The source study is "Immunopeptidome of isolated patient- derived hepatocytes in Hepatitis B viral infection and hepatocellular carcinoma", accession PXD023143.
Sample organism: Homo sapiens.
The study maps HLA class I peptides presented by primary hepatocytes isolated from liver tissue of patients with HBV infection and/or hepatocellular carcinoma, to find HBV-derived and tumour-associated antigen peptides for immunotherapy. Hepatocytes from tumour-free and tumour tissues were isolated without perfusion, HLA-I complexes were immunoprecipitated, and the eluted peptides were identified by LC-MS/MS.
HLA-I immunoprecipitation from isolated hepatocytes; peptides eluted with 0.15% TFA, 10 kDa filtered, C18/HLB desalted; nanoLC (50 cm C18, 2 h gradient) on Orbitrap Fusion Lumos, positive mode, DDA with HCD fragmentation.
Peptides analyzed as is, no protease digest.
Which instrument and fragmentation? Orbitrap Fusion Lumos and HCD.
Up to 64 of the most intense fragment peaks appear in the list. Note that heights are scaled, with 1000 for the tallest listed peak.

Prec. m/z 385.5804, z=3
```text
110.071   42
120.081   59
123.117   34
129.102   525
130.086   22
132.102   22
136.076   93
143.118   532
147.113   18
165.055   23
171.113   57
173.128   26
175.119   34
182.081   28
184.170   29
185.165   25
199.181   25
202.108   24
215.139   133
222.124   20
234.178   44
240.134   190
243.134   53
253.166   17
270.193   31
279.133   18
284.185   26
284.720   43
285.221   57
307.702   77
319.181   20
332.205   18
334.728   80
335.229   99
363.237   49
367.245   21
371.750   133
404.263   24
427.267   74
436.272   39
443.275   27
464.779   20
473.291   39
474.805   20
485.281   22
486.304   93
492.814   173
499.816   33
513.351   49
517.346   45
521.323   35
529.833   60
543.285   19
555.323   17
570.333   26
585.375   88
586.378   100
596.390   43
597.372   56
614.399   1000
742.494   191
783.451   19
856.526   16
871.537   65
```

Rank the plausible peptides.
GLLEKPLRTK
ID confidence: high, 99%

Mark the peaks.
614.399 y(5), 143.118 a(2), 129.102 y(1)-H2O, 742.494 y(6), 492.814 y(8)++, 371.750 y(6)++, 215.139 int. LE-CO, 307.702 y(5)++, 427.267 y(7)-H2O++, 871.537 y(7), 171.113 b(2), 597.372 y(5)-NH3, 243.134 int. LE, 363.237 y(6)-NH3++, 517.346 y(4), 596.390 y(5)-H2O, 436.272 y(7)++, 270.193 int. LR, 404.263 y(3), 130.086 y(1)-NH3, 367.245 int. PLR, 147.113 y(1)

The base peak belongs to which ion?
The signal at m/z 614.399 corresponds to y(5), namely the last 5 residues (PLRTK), charge 1+.